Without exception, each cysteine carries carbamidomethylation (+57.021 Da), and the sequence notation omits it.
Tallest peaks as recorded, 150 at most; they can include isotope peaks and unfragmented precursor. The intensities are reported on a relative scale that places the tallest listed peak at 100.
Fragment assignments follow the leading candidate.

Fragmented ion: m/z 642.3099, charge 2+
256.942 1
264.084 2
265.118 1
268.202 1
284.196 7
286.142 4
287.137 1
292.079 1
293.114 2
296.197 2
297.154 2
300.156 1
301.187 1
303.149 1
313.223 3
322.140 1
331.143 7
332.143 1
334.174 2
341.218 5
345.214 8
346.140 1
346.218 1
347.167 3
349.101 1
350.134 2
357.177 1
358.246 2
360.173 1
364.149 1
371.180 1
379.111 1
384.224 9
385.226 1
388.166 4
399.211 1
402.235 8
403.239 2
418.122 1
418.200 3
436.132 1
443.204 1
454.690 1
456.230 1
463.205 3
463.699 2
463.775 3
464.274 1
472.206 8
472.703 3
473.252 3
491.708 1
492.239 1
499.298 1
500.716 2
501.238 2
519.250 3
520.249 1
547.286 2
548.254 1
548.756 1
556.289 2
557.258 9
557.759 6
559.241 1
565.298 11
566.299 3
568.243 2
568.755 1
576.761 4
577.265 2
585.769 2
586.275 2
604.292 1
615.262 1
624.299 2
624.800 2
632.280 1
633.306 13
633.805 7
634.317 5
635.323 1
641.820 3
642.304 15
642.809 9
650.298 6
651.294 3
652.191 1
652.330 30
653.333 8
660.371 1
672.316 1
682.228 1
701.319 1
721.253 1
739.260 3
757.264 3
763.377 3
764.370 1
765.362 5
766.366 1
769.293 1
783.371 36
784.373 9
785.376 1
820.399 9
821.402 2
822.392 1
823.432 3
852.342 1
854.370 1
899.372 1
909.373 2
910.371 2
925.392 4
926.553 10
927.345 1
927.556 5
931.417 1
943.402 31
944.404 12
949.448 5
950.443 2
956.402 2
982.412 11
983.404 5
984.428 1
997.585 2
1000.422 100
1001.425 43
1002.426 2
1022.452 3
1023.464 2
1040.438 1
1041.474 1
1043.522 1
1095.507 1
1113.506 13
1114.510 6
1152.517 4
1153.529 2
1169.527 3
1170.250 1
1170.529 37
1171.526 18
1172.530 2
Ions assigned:
- 264.084: internal-CM-CO
- 284.196: b3
- 292.079: internal-CM
- 313.223: a4
- 322.140: internal-YGT
- 331.143: internal-LGC
- 341.218: b4
- 345.214: y3
- 346.218: y3 M+1
- 349.101: internal-GCM
- 379.111: internal-CMS
- 384.224: y4-H2O
- 385.226: y4-H2O M+1
- 388.166: internal-GLGC
- 402.235: y4
- 403.239: y4 M+1
- 436.132: internal-GCMS
- 472.206: y8++
- 472.703: y8++ M+1
- 491.708: y9-H2O++
- 500.716: y9++
- 547.286: y5-H2O
- 548.254: y10-H2O++
- 548.756: y10-H2O++ M+1
- 557.258: y10++
- 557.759: y10++ M+1
- 565.298: y5
- 566.299: y5 M+1
- 576.761: y11-H2O++
- 577.265: y11-H2O++ M+1
- 585.769: y11++
- 586.275: y11++ M+1
- 633.306: prec-H2O++
- 633.805: prec-H2O++ M+1
- 652.330: y6
- 653.333: y6 M+1
- 765.362: y7-H2O
- 766.366: y7-H2O M+1
- 783.371: y7
- 784.373: y7 M+1
- 785.376: y7 M+2
- 925.392: y8-H2O
- 943.402: y8
- 944.404: y8 M+1
- 982.412: y9-H2O
- 1000.422: y9
- 1001.425: y9 M+1
- 1002.426: y9 M+2
- 1022.452: b10-H2O
- 1023.464: b10-H2O M+1
- 1113.506: y10
- 1114.510: y10 M+1
- 1152.517: y11-H2O
- 1153.529: y11-H2O M+1
- 1170.529: y11
- 1171.526: y11 M+1
- 1172.530: y11 M+2
Potential peptides:
  LGLGCMSYGTPK - 0.99
Modifications: only the fixed ones | Molecular formula: C55H90N14O17S2 | Calculated mass: 1282.6050 Da | Precursor mass error: +0.2 ppm | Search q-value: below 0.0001 | Neutral mass: 1282.605 Da

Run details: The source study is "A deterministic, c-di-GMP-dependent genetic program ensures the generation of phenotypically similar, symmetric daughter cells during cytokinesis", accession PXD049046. The sample was sourced from Myxococcus xanthus. The study asks how the diguanylate cyclase DmxA is recruited to the cell division site in Myxococcus xanthus and how its cytokinesis-timed c-di-GMP burst yields phenotypically similar daughter cells. Proximity labelling with miniTurbo-tagged baits (DmxA, FtsK) versus an sfGFP-miniTurbo control was used in cephalexin-treated cells to find divisome partners. Conditions of this sample: material: cells; treatment: biotin 100 µM and cephalexin 35 µg/ml; time: 4 h; medium: 1% CTT liquid medium; extract: streptavidin enrichment of biotinylated proteins, on-bead tryptic digest. The protein sample was treated with trypsin for digestion. Data were collected with HCD fragmentation on Orbitrap Exploris 480.